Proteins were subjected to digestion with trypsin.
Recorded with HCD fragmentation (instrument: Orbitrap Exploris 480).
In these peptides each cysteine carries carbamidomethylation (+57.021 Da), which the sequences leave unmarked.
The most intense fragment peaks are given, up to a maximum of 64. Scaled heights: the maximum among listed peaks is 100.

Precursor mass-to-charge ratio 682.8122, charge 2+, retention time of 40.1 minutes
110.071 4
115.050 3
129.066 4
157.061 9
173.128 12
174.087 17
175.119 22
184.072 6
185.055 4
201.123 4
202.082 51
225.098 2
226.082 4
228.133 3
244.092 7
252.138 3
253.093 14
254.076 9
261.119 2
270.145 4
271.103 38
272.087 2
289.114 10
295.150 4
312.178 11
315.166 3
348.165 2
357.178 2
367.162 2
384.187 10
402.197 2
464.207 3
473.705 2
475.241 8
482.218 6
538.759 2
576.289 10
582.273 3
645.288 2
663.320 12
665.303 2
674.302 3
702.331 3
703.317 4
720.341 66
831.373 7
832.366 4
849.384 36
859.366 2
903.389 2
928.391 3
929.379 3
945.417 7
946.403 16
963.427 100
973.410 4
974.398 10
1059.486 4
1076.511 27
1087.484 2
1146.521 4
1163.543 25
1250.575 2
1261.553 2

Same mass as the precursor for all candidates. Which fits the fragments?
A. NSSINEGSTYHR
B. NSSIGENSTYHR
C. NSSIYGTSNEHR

A, that is, NSSINEGSTYHR. How many b and y ions does each candidate match? 18 for A, 15 for B and 12 for C.

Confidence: high
Annotation: {"y1 +R": 175.119, "y2 +H": 312.178, "y3 +Y": 475.241, "y4 +T": 576.289, "y5 +S": 663.320, "y6 +G": 720.341, "y7 +E": 849.384, "y8 +N": 963.427, "y8++": 482.218, "y9 +I": 1076.511, "y9++": 538.759, "y10 +S": 1163.543, "y10++": 582.273, "y11 +S": 1250.575, "b2 +NS": 202.082, "b3 +S": 289.114, "b4 +I": 402.197, "b6 +NE": 645.288, "y2-NH3": 295.150, "y6-H2O": 702.331, "y6-NH3": 703.317, "y7-H2O": 831.373, "y8-H2O": 945.417, "y8-NH3": 946.403, "y8-NH3++": 473.705, "y9-NH3": 1059.486, "y10-NH3": 1146.521, "b2-H2O": 184.072, "b2-NH3": 185.055, "b3-H2O": 271.103, "b3-NH3": 272.087, "b4-H2O": 384.187, "a2": 174.087, "a3": 261.119, "precursor-NH3++": 674.302, "int. SI-CO": 173.128, "int. SI": 201.123, "int. NE-H2O": 226.082, "int. IN": 228.133, "int. NE": 244.092, "int. SIN": 315.166, "int. INE": 357.178, "immonium H": 110.071}